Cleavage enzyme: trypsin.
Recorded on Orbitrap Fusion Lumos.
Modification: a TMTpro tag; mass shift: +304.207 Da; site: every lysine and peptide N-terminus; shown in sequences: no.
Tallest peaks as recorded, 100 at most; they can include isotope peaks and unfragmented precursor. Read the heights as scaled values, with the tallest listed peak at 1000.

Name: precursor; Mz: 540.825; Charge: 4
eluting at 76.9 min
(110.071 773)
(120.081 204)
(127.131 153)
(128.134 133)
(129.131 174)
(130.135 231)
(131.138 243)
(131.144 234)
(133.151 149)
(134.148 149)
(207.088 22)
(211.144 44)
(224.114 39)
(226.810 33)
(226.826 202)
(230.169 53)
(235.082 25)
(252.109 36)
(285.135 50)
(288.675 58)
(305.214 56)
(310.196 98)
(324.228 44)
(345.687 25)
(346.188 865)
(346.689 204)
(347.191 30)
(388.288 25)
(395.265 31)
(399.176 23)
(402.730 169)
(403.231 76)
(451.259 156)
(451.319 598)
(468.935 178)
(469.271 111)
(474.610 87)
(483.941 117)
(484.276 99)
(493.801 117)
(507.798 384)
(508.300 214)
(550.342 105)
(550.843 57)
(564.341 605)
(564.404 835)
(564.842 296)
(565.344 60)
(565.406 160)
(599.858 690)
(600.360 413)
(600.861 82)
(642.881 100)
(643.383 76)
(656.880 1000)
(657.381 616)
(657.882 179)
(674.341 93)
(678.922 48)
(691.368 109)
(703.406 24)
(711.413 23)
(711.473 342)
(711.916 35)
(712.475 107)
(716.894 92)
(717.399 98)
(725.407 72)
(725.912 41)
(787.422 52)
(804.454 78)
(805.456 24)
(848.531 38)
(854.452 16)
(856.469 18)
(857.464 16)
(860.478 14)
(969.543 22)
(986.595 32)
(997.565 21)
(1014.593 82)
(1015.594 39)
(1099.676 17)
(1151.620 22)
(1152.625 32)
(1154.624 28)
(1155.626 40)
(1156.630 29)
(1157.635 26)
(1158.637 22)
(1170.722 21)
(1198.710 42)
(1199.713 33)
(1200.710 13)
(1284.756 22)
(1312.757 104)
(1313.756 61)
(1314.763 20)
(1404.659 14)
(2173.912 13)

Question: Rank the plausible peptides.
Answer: RDDIPLLANHFLK - 0.99

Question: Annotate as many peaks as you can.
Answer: 110.071 is immonium H, 120.081 is immonium F, 127.131 is tag reporter, 128.134 is tag reporter, 129.131 is tag reporter, 130.135 is tag reporter, 131.138 is tag reporter, 131.144 is tag reporter, 133.151 is tag reporter, 134.148 is tag reporter, 211.144 is internal IP, 224.114 is internal NH-28, 252.109 is internal NH, 285.135 is internal HF, 288.675 is b2^2, 305.214 is whole tag, 324.228 is internal IPL, 346.188 is b3^2, 346.689 is b3^2 isotope, 347.191 is b3^2 2nd isotope, 395.265 is internal PLLA, 399.176 is internal NHF, 402.730 is b4^2, 403.231 is b4^2 isotope, 451.259 is b5^2, 451.319 is y1, 483.941 is b10^3, 484.276 is b10^3 isotope, 507.798 is b6^2, 508.300 is b6^2 isotope, 564.341 is b7^2, 564.404 is y2, 564.842 is b7^2 isotope, 565.344 is b7^2 2nd isotope, 565.406 is y2 isotope, 599.858 is b8^2, 600.360 is b8^2 isotope, 600.861 is b8^2 2nd isotope, 656.880 is b9^2, 657.381 is b9^2 isotope, 657.882 is b9^2 2nd isotope, 674.341 is b3-17, 678.922 is y9^2, 691.368 is b3, 711.473 is y3, 712.475 is y3 isotope, 716.894 is b10-17^2, 717.399 is b10-17^2 isotope, 725.407 is b10^2, 725.912 is b10^2 isotope, 787.422 is b4-17, 804.454 is b4, 805.456 is b4 isotope, 848.531 is y4, 986.595 is a6, 997.565 is b6-17, 1014.593 is b6, 1015.594 is b6 isotope, 1170.722 is a8, 1198.710 is b8, 1199.713 is b8 isotope, 1200.710 is b8 2nd isotope, 1284.756 is a9, 1312.757 is b9, 1313.756 is b9 isotope, 1314.763 is b9 2nd isotope

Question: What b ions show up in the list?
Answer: b2, b3, b4, b5, b6, b7, b8, b9 and b10.

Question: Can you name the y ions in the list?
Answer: y1, y2, y3, y4 and y9.

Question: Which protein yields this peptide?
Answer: Regulator protein pilR (pilR, Q6MMW0), residues 318 to 330.